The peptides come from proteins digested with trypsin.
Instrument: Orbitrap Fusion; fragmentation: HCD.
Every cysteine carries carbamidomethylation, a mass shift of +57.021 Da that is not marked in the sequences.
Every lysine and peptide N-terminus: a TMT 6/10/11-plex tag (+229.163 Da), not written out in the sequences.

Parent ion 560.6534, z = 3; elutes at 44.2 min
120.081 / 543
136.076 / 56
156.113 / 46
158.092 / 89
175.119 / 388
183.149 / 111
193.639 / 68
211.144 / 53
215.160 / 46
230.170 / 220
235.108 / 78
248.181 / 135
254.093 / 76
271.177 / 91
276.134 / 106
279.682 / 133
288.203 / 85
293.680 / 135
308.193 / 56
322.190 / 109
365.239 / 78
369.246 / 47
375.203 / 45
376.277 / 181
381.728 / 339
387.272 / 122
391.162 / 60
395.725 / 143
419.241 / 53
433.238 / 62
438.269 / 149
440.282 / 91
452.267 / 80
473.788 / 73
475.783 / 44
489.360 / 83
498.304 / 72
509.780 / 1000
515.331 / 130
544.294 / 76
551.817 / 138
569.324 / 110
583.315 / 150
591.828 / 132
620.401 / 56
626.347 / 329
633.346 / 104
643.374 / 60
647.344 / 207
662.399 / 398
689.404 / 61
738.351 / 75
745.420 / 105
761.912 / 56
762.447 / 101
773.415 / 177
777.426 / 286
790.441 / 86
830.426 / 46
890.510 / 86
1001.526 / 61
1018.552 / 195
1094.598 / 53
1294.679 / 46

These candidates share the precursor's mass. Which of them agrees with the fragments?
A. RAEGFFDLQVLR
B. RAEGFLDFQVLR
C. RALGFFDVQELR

Answer B: RAEGFLDFQVLR.

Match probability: 99%
Assignments: 509.780 [b7 2+], 120.081 [immonium F], 662.399 [y5], 175.119 [y1], 626.347 [b4-NH3], 777.426 [y6], 230.170 [cleaved tag], 647.344 [b9 2+], 1018.552 [b7], 773.415 [b5-NH3], 583.315 [b8 2+], 395.725 [b5 2+], 293.680 [b3 2+], 515.331 [y4], 387.272 [y3], 569.324 [b3-NH3], 322.190 [b4 2+], 276.134 [int(FQ)], 762.447 [a5], 440.282 [b2-NH3], 271.177 [y2-NH3], 158.092 [y1-NH3], 790.441 [b5], 890.510 [y7], 288.203 [y2], 452.267 [b6 2+], 498.304 [y4-NH3], 193.639 [b1 2+], 1001.526 [b7-NH3], 643.374 [b4], 391.162 [int(DFQ)], 1094.598 [y9], 1294.679 [y11], 375.203 [int(FQV)]